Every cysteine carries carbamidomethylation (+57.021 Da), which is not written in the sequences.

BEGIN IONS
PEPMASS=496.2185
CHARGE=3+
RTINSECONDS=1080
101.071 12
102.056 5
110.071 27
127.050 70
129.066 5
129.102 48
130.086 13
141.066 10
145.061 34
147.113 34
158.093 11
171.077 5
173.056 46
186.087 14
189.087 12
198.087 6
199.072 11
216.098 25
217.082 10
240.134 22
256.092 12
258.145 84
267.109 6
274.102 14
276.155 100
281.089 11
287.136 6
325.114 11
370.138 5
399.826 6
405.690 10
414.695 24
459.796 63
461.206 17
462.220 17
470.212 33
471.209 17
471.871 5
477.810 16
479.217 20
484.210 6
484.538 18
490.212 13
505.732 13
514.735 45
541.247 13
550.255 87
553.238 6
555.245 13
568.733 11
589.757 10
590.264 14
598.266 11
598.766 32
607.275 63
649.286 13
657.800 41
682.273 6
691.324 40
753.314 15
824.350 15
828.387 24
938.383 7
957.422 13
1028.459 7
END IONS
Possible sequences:
1) GDTNAAEHTQADEK | 0.99
Mods: none | Mass error: +0.3 ppm | Intensity explained: 74% | Observed mass: 1485.634 Da | Stretches of unproven order: G1-D2, T9-Q10, A11-D12
Matched peaks: {"Q immonium": 101.071, "E immonium": 102.056, "H immonium": 110.071, "y1-18": 129.102, "y1-17": 130.086, "a2": 145.061, "y1": 147.113, "int NA-28": 158.093, "b2": 173.056, "int NA": 186.087, "int DT-28": 189.087, "int TN-18": 198.087, "int DT-18": 199.072, "int TN": 216.098, "int DT": 217.082, "b3-18": 256.092, "y2-18": 258.145, "int EH": 267.109, "b3": 274.102, "y2": 276.155, "int TNA": 287.136, "b4-18": 370.138, "y7-18^2": 405.690, "y7^2": 414.695, "y4": 462.220, "y8-18^2": 470.212, "y8^2": 479.217, "precursor-18^3": 490.212, "y9-18^2": 505.732, "y9^2": 514.735, "y10-18^2": 541.247, "y10^2": 550.255, "y11-18^2": 598.266, "y11-17^2": 598.766, "y11^2": 607.275, "y12-17^2": 649.286, "y12^2": 657.800, "y6": 691.324, "y7": 828.387, "y8": 957.422, "y9": 1028.459}

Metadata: The sample was taken from Toxoplasma gondii RH. Sample conditions: strain: RH Δku80 TATi; material: tachyzoites; treatment: biotin; dose: 150 µM; time: 24 h; medium: ED1 medium in human foreskin fibroblasts; extract: streptavidin pulldown. For digestion, trypsin was used. Mass spectrometer used: Q Exactive.